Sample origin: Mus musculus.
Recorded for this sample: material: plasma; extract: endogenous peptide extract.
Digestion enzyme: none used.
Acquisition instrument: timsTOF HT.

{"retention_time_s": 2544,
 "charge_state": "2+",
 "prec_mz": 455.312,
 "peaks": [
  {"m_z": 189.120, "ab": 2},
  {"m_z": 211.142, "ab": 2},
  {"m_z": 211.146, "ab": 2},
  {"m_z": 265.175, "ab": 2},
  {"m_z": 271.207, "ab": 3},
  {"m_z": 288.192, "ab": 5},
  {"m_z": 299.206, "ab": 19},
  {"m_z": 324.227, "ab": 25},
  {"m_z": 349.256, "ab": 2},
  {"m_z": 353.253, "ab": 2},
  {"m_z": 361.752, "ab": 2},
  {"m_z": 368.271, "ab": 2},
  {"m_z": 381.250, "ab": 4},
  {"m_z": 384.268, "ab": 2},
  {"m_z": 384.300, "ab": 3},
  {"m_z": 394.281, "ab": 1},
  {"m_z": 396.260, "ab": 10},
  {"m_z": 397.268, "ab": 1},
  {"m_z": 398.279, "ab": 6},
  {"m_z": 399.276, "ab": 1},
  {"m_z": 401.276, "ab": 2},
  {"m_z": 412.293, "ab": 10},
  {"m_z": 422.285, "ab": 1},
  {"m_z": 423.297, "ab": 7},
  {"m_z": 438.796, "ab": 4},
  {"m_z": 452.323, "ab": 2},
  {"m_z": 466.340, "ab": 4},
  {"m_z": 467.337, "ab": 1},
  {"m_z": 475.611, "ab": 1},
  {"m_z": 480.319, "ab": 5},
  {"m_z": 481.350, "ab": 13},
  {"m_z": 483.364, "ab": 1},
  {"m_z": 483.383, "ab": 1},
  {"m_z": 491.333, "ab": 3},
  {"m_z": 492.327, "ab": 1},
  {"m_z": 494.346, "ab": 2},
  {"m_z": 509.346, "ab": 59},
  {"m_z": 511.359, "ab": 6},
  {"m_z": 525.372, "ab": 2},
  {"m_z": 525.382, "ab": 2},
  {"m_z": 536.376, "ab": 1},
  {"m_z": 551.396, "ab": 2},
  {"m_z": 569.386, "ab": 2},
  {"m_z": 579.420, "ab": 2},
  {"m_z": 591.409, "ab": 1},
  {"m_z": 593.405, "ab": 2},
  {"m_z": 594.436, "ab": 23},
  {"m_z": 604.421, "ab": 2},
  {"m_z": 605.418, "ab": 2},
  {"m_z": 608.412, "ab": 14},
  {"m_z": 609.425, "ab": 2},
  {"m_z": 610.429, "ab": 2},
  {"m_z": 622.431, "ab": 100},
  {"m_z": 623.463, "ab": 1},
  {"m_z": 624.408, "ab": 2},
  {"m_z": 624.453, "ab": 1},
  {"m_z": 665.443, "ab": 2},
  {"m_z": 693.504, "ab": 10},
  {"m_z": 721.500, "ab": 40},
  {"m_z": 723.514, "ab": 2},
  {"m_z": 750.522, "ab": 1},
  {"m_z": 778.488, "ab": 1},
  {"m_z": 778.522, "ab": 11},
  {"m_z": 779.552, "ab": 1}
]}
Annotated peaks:
189.12 y_2 +GL
288.19 y_3 +V
401.28 y_4 +L
299.21 b_3 +KGI
396.26 b_4 +P
509.35 b_5 +I
622.43 b_6 +L
721.50 b_7 +V
778.52 b_8 +G
491.33 b_5-H2O
492.33 b_5-NH3
604.42 b_6-H2O
381.25 b_8-NH3²⁺
481.35 a_5
594.44 a_6
693.50 a_7
750.52 a_8
211.15 internal-IP
324.23 internal-IPI
423.30 internal-PILV
480.32 internal-PILVG
Candidates: {"KGIPILVGL": "almost certain"}
Modifications: none; Backbone bonds with an ion: 6 of 8; Stretches of unproven order: K1-I3